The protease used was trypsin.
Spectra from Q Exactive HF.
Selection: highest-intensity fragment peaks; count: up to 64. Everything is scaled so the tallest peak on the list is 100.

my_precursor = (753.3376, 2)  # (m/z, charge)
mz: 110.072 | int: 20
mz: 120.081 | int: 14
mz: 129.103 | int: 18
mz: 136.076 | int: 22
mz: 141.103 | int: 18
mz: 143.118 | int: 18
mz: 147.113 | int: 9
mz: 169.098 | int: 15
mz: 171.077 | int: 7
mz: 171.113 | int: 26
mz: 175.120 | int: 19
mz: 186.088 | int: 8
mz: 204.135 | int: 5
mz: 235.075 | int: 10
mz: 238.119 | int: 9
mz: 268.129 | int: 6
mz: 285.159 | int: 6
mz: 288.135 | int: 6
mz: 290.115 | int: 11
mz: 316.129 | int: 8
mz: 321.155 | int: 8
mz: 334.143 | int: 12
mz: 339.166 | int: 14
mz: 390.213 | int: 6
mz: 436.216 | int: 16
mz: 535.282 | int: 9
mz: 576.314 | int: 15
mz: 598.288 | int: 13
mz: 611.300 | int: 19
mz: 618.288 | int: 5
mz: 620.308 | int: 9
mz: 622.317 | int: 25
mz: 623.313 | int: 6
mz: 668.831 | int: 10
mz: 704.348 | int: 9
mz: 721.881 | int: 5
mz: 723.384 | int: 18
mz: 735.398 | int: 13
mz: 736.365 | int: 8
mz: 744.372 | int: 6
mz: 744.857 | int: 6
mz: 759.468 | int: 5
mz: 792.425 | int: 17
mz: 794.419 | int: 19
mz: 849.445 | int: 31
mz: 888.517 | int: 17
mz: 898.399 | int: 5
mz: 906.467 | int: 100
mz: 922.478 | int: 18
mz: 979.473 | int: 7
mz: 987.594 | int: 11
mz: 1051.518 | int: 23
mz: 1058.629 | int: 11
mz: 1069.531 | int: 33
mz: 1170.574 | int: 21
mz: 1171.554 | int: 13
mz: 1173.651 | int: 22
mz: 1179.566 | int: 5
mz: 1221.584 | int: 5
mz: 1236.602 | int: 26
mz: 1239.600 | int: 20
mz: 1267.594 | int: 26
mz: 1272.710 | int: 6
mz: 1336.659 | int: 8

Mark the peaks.
ion	m/z
y1	175.120
y4	436.216
y5	535.282
y6	622.317
y7	735.398
y8	792.425
y9	849.445
y10	906.467
y11	1069.531
y12	1170.574
b2	169.098
y11-H2O	1051.518
y13-H3PO4	1239.600
y13-H3PO4²⁺	620.308
y14-H3PO4	1336.659
y14-H3PO4²⁺	668.831
b3-H3PO4	238.119
b4-H3PO4	339.166
a2	141.103
precursor-H3PO4²⁺	704.348
internal-GL-CO	143.118
internal-GL	171.113
internal-GGGL	285.159
imm Y	136.076

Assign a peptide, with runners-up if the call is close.
APS(ph)TYGGGLSVSSSR - 0.98

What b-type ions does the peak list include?
b2.

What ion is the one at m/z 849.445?
m/z 849.445, ion y9, the last 9 residues (GGLSVSSSR), charge 1+.

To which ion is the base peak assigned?
The annotation at m/z 906.467 is y10, which stands for the last 10 residues (GGGLSVSSSR), charge 1+.